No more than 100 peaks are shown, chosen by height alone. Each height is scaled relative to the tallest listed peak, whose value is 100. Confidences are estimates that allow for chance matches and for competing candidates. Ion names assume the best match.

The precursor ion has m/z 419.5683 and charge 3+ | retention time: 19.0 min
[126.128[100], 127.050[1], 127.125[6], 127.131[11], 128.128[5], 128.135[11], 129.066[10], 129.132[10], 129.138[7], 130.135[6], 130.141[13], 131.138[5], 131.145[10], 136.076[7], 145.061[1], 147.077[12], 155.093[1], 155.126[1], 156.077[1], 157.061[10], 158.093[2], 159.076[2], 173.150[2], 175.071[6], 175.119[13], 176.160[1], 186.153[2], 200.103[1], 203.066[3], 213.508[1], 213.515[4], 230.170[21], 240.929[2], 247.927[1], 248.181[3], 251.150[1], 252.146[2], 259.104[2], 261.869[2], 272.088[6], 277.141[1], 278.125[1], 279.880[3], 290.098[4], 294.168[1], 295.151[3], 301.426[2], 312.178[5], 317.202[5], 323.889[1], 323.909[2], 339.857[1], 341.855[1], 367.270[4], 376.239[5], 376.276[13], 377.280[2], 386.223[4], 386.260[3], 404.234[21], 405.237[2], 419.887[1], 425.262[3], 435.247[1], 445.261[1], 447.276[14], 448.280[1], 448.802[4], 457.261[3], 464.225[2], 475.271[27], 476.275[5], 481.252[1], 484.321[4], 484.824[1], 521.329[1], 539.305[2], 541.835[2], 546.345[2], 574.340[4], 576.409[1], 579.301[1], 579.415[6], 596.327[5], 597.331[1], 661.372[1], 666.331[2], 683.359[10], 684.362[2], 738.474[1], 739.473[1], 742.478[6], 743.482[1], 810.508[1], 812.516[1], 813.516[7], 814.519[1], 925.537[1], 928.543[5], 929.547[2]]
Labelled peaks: 175.12 y1 +R, 312.18 y2 +H, 425.26 y3 +L, 539.31 y4 +N, 596.33 y5 +G, 683.36 y6 +S, 317.20 b1 +[+229.1629]-S, 404.23 b2 +S, 475.27 b3 +A, 574.34 b4 +V, 661.37 b5 +S, 158.09 y1-NH3, 294.17 y2-H2O, 295.15 y2-NH3, 579.30 y5-NH3, 666.33 y6-NH3, 386.22 b2-H2O, 457.26 b3-H2O, 376.24 a2, 447.28 a3, 546.35 a4, 259.10 int SGN, 230.17 cleaved tag, 126.13 reporter, 127.13 reporter, 127.13 reporter, 128.13 reporter, 128.14 reporter, 129.13 reporter, 129.14 reporter, 130.14 reporter, 130.14 reporter, 131.14 reporter, 131.15 reporter, 405.24 b2 13C, 448.28 a3 13C, 476.28 b3 13C, 597.33 y5 13C, 684.36 y6 13C
Top candidate: [+229.1629]-SSAVSGNLHR
Chance of being right: 0.99
Error: -0.4 ppm
Cleavages seen: 9 of 9
Organism: Mus musculus
Observed mass: 1255.683 Da
Residues the ladder does not order: none

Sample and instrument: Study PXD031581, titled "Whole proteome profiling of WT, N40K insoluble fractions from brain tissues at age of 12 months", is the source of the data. Sample source (organism): Mus musculus. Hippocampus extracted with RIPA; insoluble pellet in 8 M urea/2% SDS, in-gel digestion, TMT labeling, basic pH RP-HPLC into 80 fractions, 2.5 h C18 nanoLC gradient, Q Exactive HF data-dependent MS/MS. Sample conditions: run type: fraction series; material: hippocampus; time: 12 months of age; extract: RIPA-insoluble fraction (8 M urea, 2% SDS); tmt mix: wild type and N40K transgenic; fraction: 36. The proteins had been digested by trypsin. The measurements used Q Exactive HF as the mass spectrometer and HCD for fragmentation.